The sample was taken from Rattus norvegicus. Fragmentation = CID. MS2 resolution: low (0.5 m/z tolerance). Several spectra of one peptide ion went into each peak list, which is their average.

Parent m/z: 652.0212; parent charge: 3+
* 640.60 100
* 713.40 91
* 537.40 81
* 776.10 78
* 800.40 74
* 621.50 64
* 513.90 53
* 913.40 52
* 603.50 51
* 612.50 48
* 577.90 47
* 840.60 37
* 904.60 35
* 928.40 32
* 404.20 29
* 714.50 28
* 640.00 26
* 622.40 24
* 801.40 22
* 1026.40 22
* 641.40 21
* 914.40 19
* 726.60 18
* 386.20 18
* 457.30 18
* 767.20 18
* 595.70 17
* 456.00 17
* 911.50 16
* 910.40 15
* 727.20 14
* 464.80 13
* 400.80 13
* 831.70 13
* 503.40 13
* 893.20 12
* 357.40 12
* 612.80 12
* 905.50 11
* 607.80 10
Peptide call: DGLKDVVDALQSPLVEQK
Reliability: 0.99
Could also be: none
Chemical formula: C85H144N22O30; From protein: Acyl-coenzyme A thioesterase 1 (Acot1, O88267); Protein's organism: Rattus norvegicus; Order not fixed by the main ion series: D1-V7, D8-A9, P13-L14
Assignments:
* 640.60 100 = n/a
* 713.40 91 = y6
* 537.40 81 = n/a
* 776.10 78 = b15^2
* 800.40 74 = y7
* 621.50 64 = b12^2
* 513.90 53 = b10^2
* 913.40 52 = b9
* 603.50 51 = n/a
* 612.50 48 = b12-H2O^2
* 577.90 47 = b11^2
* 840.60 37 = b16^2
* 904.60 35 = b17^2
* 928.40 32 = y8
* 404.20 29 = y3
* 714.50 28 = y6 13C
* 640.00 26 = n/a
* 622.40 24 = n/a
* 801.40 22 = y7 13C
* 1026.40 22 = b10
* 641.40 21 = n/a
* 914.40 19 = b9 13C
* 726.60 18 = b14^2
* 386.20 18 = y3-H2O or a4
* 457.30 18 = b9^2
* 767.20 18 = n/a
* 595.70 17 = n/a
* 456.00 17 = n/a
* 911.50 16 = n/a
* 910.40 15 = n/a
* 727.20 14 = b7
* 464.80 13 = y8^2
* 400.80 13 = y7^2
* 831.70 13 = n/a
* 503.40 13 = n/a
* 893.20 12 = n/a
* 357.40 12 = y6^2
* 612.80 12 = n/a
* 905.50 11 = n/a
* 607.80 10 = n/a